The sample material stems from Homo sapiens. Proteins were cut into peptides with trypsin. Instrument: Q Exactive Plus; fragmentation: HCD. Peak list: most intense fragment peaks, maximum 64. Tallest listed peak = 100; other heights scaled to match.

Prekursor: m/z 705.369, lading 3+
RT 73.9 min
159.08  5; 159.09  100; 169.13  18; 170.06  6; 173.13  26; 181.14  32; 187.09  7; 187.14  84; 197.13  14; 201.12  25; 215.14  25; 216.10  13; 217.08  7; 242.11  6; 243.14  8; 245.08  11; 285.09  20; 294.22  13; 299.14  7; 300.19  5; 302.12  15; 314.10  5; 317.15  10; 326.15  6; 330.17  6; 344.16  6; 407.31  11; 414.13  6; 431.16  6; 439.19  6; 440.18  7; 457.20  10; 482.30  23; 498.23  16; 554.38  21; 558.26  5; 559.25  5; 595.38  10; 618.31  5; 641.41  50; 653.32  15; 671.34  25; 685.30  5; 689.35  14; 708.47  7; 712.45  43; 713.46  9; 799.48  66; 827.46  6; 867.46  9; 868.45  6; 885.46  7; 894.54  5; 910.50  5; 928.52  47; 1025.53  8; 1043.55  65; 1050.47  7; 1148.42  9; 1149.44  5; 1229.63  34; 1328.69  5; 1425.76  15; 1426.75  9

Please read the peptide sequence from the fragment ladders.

Precursor at m/z 705.369 and 3+, hence neutral mass 2113.085 Da.

Here is the y series, read from the C-terminus and starting from water plus a proton (19.018):
y1 181.14: +162.12 = R(+6.02)
y2 294.22: +113.08 = L/I
y3 407.31: +113.09 = L/I
y4 554.38: +147.07 = F
y5 641.41: +87.03 = S
y6 712.45: +71.04 = A
y7 799.48: +87.03 = S
y8 928.52: +129.04 = E
y9 1043.55: +115.03 = D
y10 1229.63: +186.08 = W
y11 1328.69: +99.06 = V
Whole peptide (MH+) minus the last y ion: 785.40 = an unresolved gap

For the b series, read from the N-terminus and start from a proton (1.007):
b2 215.14: +214.13 = possibly L/I + T (order not shown)
b? 618.31: +403.17 = an unresolved gap
b? 689.35: +71.04 = A
b? 885.46: +196.11 = possibly P + V (order not shown)

Between the cleavages of b 689.35 and y 1328.69, by the precursor mass: 97.06 = P

What the steps support is [214.13][403.17]APVWDESASFLLR(+6); they leave the rest open. I and L are not distinguished.

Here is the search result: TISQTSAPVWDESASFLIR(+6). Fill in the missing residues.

- TI: calculated 214.132, observed 214.13
- SQTS: calculated 403.170, observed 403.17
The peptide's calculated mass is 2113.079 Da.

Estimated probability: 99%
What each peak is: internal SA = 159.08, Imm-W = 159.09, internal IS-CO = 173.13, y1 = 181.14, a2 = 187.14, b2-H2O = 197.13, internal IS = 201.12, b2 = 215.14, internal SQ = 216.10, internal ES = 217.08, internal DE = 245.08, y2 = 294.22, internal SQT-H2O = 299.14, internal WD = 302.12, internal SQT = 317.15, y3 = 407.31, internal WDE = 431.16, internal PVWD = 498.23, y4 = 554.38, b6 = 618.31, y5 = 641.41, b7-H2O = 671.34, b7 = 689.35, y6 = 712.45, y7 = 799.48, b9-H2O = 867.46, b9 = 885.46, y8 = 928.52, y9-H2O = 1025.53, y9 = 1043.55, y10 = 1229.63, y11 = 1328.69